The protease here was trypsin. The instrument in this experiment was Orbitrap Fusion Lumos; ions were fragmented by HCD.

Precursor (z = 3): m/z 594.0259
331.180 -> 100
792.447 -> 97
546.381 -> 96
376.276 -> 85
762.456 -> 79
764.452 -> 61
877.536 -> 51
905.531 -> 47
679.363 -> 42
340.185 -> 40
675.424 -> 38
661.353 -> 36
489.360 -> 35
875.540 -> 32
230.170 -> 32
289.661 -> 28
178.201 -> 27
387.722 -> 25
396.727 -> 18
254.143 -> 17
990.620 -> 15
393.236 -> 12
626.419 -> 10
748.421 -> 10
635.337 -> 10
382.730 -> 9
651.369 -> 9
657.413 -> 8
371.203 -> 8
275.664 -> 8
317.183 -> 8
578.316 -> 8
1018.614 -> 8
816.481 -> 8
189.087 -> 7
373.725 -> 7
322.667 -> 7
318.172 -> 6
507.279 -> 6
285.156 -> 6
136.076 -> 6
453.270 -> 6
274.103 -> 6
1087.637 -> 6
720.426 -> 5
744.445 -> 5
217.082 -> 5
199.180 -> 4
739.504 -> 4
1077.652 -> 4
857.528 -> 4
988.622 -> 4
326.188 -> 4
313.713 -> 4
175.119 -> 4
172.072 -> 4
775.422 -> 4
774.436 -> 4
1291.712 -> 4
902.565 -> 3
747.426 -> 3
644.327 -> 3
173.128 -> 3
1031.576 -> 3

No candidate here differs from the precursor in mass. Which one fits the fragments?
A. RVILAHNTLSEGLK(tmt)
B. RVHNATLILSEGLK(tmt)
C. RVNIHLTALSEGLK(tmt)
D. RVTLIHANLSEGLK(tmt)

Result: B, RVHNATLILSEGLK(tmt). b and y ions with a match: 10 for A, 20 for B, 10 for C and 10 for D.

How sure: 99%
Identified fragments:
- 331.180: b6-H2O^2
- 792.447: b7
- 546.381: y3
- 376.276: y1
- 762.456: y5
- 764.452: a7
- 877.536: a8
- 905.531: b8
- 679.363: b6
- 340.185: b6^2
- 675.424: y4
- 661.353: b6-H2O
- 489.360: y2
- 875.540: y6
- 230.170: tag ion
- 289.661: b5^2
- 387.722: b7-H2O^2
- 396.727: b7^2
- 254.143: b4^2
- 990.620: a9
- 393.236: b3
- 651.369: a6
- 657.413: y4-H2O
- 578.316: b5
- 1018.614: b9
- 189.087: int. SE-CO
- 507.279: b4
- 453.270: b8^2
- 274.103: int. SEG
- 1087.637: b10-H2O
- 744.445: y5-H2O
- 217.082: int. SE
- 857.528: y6-H2O
- 988.622: y7
- 775.422: b7-NH3
- 774.436: b7-H2O
- 1291.712: b12